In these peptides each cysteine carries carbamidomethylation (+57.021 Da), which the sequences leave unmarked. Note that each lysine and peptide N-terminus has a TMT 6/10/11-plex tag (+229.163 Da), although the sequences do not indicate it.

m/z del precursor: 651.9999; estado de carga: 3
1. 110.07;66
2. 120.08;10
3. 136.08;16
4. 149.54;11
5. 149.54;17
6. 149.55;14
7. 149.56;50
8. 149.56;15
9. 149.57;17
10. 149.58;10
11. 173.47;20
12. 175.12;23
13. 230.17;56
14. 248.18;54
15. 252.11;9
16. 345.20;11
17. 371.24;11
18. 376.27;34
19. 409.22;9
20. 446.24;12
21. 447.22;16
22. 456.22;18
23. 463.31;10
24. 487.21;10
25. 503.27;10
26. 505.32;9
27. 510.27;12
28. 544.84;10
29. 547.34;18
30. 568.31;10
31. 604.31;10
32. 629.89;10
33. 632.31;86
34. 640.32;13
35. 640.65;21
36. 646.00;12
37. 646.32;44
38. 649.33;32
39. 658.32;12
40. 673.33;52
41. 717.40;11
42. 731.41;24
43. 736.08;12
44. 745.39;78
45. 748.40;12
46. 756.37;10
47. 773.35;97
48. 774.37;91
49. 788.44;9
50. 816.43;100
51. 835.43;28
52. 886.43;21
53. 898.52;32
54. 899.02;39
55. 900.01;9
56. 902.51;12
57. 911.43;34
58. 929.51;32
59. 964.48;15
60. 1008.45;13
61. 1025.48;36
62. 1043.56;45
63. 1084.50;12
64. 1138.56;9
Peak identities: {"y1": 175.12, "y3": 409.22, "y4": 510.27, "y5": 673.33, "y6": 774.37, "y7": 911.43, "y7++": 456.22, "y8": 1025.48, "y9": 1138.56, "b1": 345.20, "b3": 503.27, "b4": 632.31, "b5": 745.39, "b6": 816.43, "b7": 929.51, "b8": 1043.56, "y6-H2O": 756.37, "y7-H2O++": 447.22, "y8-NH3": 1008.45, "a4": 604.31, "a6": 788.44, "p-H2O+++": 646.00, "p-NH3+++": 646.32, "int(NH)": 252.11, "imm H": 110.07, "imm F": 120.08, "imm Y": 136.08, "intact tag": 230.17}
Call: DGTELALNHTYTFSR (confidence 99%)
Elemental formula: C83[13C]4H133N22[15N]O28 | Precursor error: -0.8 ppm | Explained intensity: 55% | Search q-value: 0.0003 | Protein match: Polynucleotide 5'-hydroxyl-kinase GRC3 (CLP1, G0S6Z7) | Location: 52-66 | Observed mass: 1952.978 Da | Residues whose order the peaks leave open: G2-T3, F13-S14

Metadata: Sample species: Thermochaetoides thermophila. Conditions of this sample: strain: CGMCC 3.17990; material: mycelium; medium: CCM medium; time: 3 days growth; temperature: 30, 50 and 55 °C mixed in one TMT set; fraction: 1. The protease used was trypsin. Setup: Q Exactive Plus, HCD.